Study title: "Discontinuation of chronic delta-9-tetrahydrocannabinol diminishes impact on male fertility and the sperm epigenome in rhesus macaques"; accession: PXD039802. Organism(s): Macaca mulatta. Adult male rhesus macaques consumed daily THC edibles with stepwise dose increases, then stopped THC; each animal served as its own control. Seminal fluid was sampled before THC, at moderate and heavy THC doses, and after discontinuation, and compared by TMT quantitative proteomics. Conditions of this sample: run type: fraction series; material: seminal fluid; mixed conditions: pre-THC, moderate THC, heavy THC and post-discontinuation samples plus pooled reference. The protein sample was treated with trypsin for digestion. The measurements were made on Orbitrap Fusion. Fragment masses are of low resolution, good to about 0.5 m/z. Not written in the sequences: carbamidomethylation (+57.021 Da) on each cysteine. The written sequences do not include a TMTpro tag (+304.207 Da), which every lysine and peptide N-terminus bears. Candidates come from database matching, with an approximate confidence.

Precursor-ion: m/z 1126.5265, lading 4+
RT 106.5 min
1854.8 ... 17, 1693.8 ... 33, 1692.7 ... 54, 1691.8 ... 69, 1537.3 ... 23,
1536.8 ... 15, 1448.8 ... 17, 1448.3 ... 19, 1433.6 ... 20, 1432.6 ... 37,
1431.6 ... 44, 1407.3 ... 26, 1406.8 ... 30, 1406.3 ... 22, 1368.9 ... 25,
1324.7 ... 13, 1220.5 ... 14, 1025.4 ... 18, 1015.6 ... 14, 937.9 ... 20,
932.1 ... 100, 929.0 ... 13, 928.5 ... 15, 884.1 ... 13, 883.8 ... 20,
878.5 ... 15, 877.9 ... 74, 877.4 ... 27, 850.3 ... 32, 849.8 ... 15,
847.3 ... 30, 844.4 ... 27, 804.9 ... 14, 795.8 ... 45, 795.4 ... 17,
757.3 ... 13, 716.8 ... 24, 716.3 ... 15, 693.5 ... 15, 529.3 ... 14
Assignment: SPGFHVQSWYDEVKDYTYPYPSECNPWCPER with an M+1 precursor, uncertain, 55%; SPGFHVQSWYDEVKDYTYPYPSECN(+0.98)PWCPER, outside chance, 20%; another sequence or form, outside chance, 25%
Observed mass: 4502.077 Da (M+1 peak)
Matched peaks (first sequence): y13 at 1691.8; y13 iso1 at 1692.7; b15 3+ at 795.8; y11 at 1431.6; y11 iso1 at 1432.6; b16 3+ at 850.3; y6 at 844.4; b18 2+ at 1406.3; b17 3+ or y18-H2O 3+ at 883.8; b18 3+ at 937.9; y14 at 1854.8; y11 2+ at 716.3; b4 at 693.5; b7 2+ or b3-NH3 at 529.3; b25 3+ at 1220.5; b11 2+ at 804.9; b17 2+ or y18-H2O 2+ at 1324.7